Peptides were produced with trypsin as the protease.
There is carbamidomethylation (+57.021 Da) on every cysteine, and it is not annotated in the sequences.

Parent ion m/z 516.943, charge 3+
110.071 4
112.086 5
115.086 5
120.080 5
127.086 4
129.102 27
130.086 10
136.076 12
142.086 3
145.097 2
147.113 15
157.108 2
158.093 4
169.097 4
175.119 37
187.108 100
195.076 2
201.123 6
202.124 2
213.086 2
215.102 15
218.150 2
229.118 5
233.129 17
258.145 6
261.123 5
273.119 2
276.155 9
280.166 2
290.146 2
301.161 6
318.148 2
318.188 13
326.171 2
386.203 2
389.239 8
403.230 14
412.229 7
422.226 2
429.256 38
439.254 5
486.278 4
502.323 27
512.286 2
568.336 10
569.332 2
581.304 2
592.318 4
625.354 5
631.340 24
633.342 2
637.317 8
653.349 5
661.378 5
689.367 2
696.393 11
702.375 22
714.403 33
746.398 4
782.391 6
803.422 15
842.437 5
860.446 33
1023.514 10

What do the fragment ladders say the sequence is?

Precursor m/z = 516.943, charge = 3+, neutral mass = 1547.807 Da.

y-ion series, C-terminus onward, starting at 19.018 (water plus a proton):
y1 175.119: +156.101 = R
y2 290.146: +115.027 = D
y3 403.230: +113.084 = L/I
y5 631.340: +228.110 = a gap that could be D + L/I, or E + V, or M + P
y6 702.375: +71.035 = A
y7 803.422: +101.047 = T
y8 860.446: +57.024 = G
y9 1023.514: +163.068 = Y
Delta (MH+ - last y): 525.30 = a gap, left open

The b-ion series, read from the N-terminus, with a start of 1.007 (one proton):
b 301.161: +300.154 = a gap, left open
b 429.256: +128.095 = K
b 689.367: +260.111 = a gap that could be L/I + M(+15.99), or P + Y
b 746.398: +57.031 = G

From b 429.256, y 1023.514 and the neutral mass: 97.05 = P

Result: [300.154]KPYGTA[228.110]LDR, incomplete where a mass is shown. Any L could be I.

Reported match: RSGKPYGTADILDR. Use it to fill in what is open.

The gap of 300.154 is RSG, calculated 300.155.
The gap of 228.110 is DI, calculated 228.111.
The whole peptide comes to 1547.806 Da, against 1547.807 measured.

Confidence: 99%
Peak labels: {"Imm-R-NH3": 112.086, "Imm-Y": 136.076, "y1-H2O": 157.108, "y1-NH3": 158.093, "y1": 175.119, "y2-NH3": 273.119, "y2": 290.146, "b3": 301.161, "y3-NH3": 386.203, "y3": 403.230, "b4-NH3": 412.229, "b4": 429.256, "y5": 631.340, "y12++": 653.349, "a6": 661.378, "b6": 689.367, "y6": 702.375, "b7": 746.398, "y7": 803.422, "y8-H2O": 842.437, "y8": 860.446, "y9": 1023.514}